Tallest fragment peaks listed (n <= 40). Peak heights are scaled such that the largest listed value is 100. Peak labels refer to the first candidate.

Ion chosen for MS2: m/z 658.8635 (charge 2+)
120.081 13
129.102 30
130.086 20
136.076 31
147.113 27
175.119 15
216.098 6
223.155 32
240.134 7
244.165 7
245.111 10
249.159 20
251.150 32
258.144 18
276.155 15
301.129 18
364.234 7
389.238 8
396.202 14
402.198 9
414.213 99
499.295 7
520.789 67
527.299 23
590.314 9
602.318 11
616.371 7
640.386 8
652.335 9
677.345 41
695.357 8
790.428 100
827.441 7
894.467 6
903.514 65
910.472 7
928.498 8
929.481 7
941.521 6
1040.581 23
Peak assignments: y7 (790.43), b3 (414.21), y9++ (520.79), y8 (903.51), y6 (677.35), internal HI-CO (223.16), internal HI (251.15), Y immonium (136.08), y1-H2O (129.10), y1 (147.11), y9 (1040.58), b4 (527.30), y1-NH3 (130.09), a2 (249.16), y2-H2O (258.14), internal YH (301.13), y2 (276.16), b3-H2O (396.20), y10++ (602.32), internal ISSN (402.20), y5 (590.31), b5 (640.39), y3 (389.24), b8-H2O (910.47), internal HII (364.23)
Candidate sequences:
1. LYHIISSNLEK (99%)
Mods: none
Formula: C60H97N15O18
Precursor mass error: -0.9 ppm
Matched intensity: 85%
Source protein: Proteasome activator complex subunit 2 (PSME2, Q9UL46)
Residues: 216-226
Order taken from the database: S7-N8

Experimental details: Sample: Homo sapiens. Fragmentation technique: HCD.